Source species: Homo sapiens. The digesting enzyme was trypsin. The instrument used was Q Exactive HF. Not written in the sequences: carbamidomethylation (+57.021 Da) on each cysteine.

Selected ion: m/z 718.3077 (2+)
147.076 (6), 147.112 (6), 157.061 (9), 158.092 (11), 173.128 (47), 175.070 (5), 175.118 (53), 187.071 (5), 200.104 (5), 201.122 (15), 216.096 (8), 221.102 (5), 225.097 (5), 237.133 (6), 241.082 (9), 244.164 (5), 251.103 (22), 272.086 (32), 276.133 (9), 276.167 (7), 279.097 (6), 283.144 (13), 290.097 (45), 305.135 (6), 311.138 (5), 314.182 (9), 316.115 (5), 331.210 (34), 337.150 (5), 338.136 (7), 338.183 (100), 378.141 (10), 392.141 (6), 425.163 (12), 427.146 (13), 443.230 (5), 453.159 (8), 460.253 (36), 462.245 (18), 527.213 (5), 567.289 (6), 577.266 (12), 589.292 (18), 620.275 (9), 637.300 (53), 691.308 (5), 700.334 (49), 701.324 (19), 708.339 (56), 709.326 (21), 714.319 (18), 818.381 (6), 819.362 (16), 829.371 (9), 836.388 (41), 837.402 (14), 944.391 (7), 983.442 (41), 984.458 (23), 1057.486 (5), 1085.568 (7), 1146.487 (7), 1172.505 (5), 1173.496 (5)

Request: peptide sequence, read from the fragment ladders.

Precursor at m/z 718.3077 and 2+, hence neutral mass 1434.601 Da.

y ions in order from the C-terminus, measured from water plus a proton (19.018):
y1 175.118: +156.100 = R
y2 338.183: +163.065 = Y
y 637.300: +299.117 = a gap, not read here
y 708.339: +71.039 = A
y 836.388: +128.049 = Q
y 983.442: +147.054 = F
From the last y ion to the whole peptide (MH+): 452.17 = a gap, not read here

b ions read from the N-terminal end; the starting point is a proton (1.007):
b2 175.070: +174.063 = a gap consistent with S + S
b3 290.097: +115.027 = D
b4 453.159: +163.062 = Y

Sequence with mass gaps: (174.063 Da)DYFQA(299.117 Da)YR.

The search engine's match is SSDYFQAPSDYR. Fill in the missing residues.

174.063 = SS (calculated 174.064)
299.117 = PSD (calculated 299.112)
The peptide's calculated mass is 1434.605 Da.

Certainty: 0.99
Peak assignments: {"147.076": "a(2)", "157.061": "b(2)-H2O", "158.092": "y(1)-NH3", "175.070": "b(2)", "175.118": "y(1)", "200.104": "int QA", "251.103": "int DY-CO", "272.086": "b(3)-H2O", "276.133": "int FQ", "279.097": "int DY", "283.144": "int YF-CO", "290.097": "b(3)", "311.138": "int YF", "338.183": "y(2)", "425.163": "a(4)", "453.159": "b(4)", "620.275": "y(5)-NH3", "637.300": "y(5)", "691.308": "y(6)-NH3", "708.339": "y(6)", "818.381": "y(7)-H2O", "819.362": "y(7)-NH3", "836.388": "y(7)", "983.442": "y(8)"}